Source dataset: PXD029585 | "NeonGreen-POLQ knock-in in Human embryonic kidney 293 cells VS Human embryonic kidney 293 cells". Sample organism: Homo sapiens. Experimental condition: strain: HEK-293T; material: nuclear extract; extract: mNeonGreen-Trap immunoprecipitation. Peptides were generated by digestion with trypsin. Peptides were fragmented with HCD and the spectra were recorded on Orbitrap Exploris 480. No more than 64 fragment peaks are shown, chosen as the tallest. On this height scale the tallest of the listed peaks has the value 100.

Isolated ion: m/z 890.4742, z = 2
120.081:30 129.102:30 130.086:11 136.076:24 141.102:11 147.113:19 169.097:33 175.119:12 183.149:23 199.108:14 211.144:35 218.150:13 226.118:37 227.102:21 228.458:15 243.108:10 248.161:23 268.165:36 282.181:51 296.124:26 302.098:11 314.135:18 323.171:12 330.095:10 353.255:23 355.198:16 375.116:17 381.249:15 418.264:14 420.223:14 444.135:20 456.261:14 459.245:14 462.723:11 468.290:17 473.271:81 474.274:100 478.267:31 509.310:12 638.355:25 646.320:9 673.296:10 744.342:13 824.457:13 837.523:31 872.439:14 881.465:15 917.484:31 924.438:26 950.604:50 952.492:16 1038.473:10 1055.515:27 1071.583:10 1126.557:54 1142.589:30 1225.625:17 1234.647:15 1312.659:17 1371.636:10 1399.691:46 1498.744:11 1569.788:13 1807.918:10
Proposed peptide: LPAVSSVACGASVGYAVTK (confidence 0.90)
Modified residues: none; Elemental formula: C78H130N20O25S; Mass error: +5.7 ppm; Explained intensity: 41%; Backbone bonds with an ion: 12 of 18; Protein's organism: Homo sapiens; Measured neutral mass: 1778.934 Da; Residues the ladder does not order: L1-P2, C9-A11, S12-V13, G14-Y15, A16-V17
Ions assigned: {"129.102": "y1-H2O", "130.086": "y1-NH3", "136.076": "immonium Y", "147.113": "y1", "183.149": "a2", "211.144": "b2", "248.161": "y2", "268.165": "internal PAV", "282.181": "b3", "353.255": "a4", "355.198": "internal PAVS", "381.249": "b4", "418.264": "y4", "638.355": "y6", "824.457": "y8", "881.465": "precursor-H2O²⁺", "1055.515": "y11", "1126.557": "y12", "1142.589": "b13", "1225.625": "y13", "1312.659": "y14", "1399.691": "y15", "1498.744": "y16", "1569.788": "y17"}